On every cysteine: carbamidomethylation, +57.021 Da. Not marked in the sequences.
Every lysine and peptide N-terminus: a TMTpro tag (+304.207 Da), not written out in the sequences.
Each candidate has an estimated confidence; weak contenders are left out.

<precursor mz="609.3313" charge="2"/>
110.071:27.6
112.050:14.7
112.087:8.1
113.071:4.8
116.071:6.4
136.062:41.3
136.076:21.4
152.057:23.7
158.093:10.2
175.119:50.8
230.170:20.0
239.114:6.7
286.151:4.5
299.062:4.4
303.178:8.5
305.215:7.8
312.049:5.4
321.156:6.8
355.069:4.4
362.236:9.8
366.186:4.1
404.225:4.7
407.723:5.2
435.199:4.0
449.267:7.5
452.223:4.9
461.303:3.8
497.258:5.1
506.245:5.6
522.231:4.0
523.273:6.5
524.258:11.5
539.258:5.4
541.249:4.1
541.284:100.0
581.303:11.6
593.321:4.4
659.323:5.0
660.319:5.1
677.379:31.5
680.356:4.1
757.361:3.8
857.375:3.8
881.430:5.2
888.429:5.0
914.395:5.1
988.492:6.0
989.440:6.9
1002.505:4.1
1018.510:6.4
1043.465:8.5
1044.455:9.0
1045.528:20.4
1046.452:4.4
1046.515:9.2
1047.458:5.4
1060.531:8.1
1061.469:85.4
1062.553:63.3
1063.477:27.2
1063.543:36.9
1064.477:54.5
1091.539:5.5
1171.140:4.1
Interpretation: GVTDHTQR
Certainty: 99%
Other candidates: none found
Modifications: only the fixed ones; Elemental formula: C44[13C]7H85N15[15N]2O17; Precursor mass error: -0.4 ppm; Matched intensity: 32%; Bonds covered: 6 of 7; Source protein: Cytoplasmic dynein 1 heavy chain 1 (DYNC1H1, Q14204); Location: 3848-3855; Protein's organism: Homo sapiens; Measured neutral mass: 1216.648 Da
Fragment assignments:
110.071	Imm-H
112.087	Imm-R-NH3
158.093	y1-NH3+
175.119	y1+
286.151	y2-NH3+
303.178	y2+
305.215	tag ion
362.236	b1+
404.225	y3+
407.723	b5++
461.303	b2+
523.273	y4-H2O+
524.258	y4-NH3+
541.284	y4+
677.379	b4+
757.361	y6+

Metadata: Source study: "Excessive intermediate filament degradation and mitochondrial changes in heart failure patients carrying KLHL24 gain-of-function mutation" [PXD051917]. Sample: Homo sapiens. The protease here was trypsin. Acquisition details: instrument Orbitrap Exploris 480, fragmentation HCD.